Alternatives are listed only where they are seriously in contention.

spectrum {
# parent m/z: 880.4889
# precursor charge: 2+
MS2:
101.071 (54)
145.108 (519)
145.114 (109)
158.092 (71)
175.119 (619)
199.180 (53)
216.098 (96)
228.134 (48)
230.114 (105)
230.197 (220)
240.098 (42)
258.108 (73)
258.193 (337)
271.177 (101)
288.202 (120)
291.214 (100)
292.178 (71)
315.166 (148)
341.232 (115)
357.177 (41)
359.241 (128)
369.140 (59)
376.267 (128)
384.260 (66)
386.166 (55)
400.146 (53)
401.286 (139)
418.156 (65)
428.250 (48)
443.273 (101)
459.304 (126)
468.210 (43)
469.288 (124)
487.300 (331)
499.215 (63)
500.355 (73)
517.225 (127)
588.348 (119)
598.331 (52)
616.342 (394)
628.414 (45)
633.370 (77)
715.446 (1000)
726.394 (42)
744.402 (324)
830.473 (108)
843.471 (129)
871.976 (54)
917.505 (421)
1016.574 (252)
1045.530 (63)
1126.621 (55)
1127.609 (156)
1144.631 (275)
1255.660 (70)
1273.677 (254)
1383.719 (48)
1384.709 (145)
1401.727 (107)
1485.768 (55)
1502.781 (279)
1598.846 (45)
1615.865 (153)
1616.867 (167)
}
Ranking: {"(itraq4)-LTQEQVSDSQVLIR": 0.99}
Formula: C72[13C]3H130N21[15N]O26
Calculated monoisotopic mass: 1758.9598 Da
Explained intensity: 85%
Protein: ER membrane protein complex subunit 3 (Emc3, Q99KI3)
Residues the ladder does not order: none
Assigned peaks: y1 = 175.119 | y2 = 288.202 | y3 = 401.286 | y4 = 500.355 | y5 = 628.414 | y6 = 715.446 | y7 = 830.473 | y8 = 917.505 | y9 = 1016.574 | y10 = 1144.631 | y11 = 1273.677 | y12 = 1401.727 | y13 = 1502.781 | b1 = 258.193 | b2 = 359.241 | b3 = 487.300 | b4 = 616.342 | b5 = 744.402 | b6 = 843.471 | b8 = 1045.530 | y1-NH3 = 158.092 | y2-NH3 = 271.177 | y3-NH3 = 384.260 | y10-H2O = 1126.621 | y10-NH3 = 1127.609 | y11-H2O = 1255.660 | y12-H2O = 1383.719 | y12-NH3 = 1384.709 | b2-H2O = 341.232 | b3-H2O = 469.288 | b4-H2O = 598.331 | b5-H2O = 726.394 | a1 = 230.197 | a3 = 459.304 | a4 = 588.348 | p-NH3(2+) = 871.976 | int SQ = 216.098 | int QV = 228.134 | int TQ = 230.114 | int QE-H2O = 240.098 | int QE = 258.108 | int QVS = 315.166 | int EQV = 357.177 | int QEQ = 386.166 | int SDSQ = 418.156 | int SQVL = 428.250 | immonium Q = 101.071 | cleaved tag = 145.108

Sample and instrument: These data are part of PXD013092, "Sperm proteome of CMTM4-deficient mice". Organism: Mus musculus. The sample was digested using trypsin. The instrument was Q Exactive.